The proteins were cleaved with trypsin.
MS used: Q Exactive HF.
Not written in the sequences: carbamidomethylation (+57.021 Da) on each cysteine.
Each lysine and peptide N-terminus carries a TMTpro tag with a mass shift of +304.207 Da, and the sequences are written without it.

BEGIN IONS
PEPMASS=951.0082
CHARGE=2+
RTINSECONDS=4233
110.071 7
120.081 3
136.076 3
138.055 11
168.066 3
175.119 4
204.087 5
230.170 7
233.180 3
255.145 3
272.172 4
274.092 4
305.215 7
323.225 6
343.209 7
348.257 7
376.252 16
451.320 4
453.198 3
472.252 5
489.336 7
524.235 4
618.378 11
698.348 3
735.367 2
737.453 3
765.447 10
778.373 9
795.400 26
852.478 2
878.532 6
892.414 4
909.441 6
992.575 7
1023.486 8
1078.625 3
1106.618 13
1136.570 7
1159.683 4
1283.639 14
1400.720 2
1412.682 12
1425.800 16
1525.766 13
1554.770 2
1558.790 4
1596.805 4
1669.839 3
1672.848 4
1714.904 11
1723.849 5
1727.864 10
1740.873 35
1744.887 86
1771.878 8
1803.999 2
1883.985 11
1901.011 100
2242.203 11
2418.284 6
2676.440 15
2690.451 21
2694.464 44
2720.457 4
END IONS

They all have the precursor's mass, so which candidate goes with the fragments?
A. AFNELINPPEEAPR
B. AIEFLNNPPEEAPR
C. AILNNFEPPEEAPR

It's B: AIEFLNNPPEEAPR. Number of matched b and y ions: 12 for A, 19 for B and 12 for C.

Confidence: high
Interpreted peaks: 120.081 = immonium F; 175.119 = y1; 255.145 = y2-NH3; 272.172 = y2; 305.215 = tag ion; 343.209 = y3; 348.257 = a1; 376.252 = b1; 453.198 = int. PPEE; 472.252 = y4; 489.336 = b2; 524.235 = int. PPEEA; 618.378 = b3; 698.348 = y6; 737.453 = a4; 765.447 = b4; 778.373 = y7-NH3; 795.400 = y7; 878.532 = b5; 892.414 = y8-NH3; 909.441 = y8; 992.575 = b6; 1023.486 = y9; 1078.625 = a7; 1106.618 = b7; 1136.570 = y10; 1283.639 = y11; 1412.682 = y12; 1525.766 = y13; 1901.011 = precursor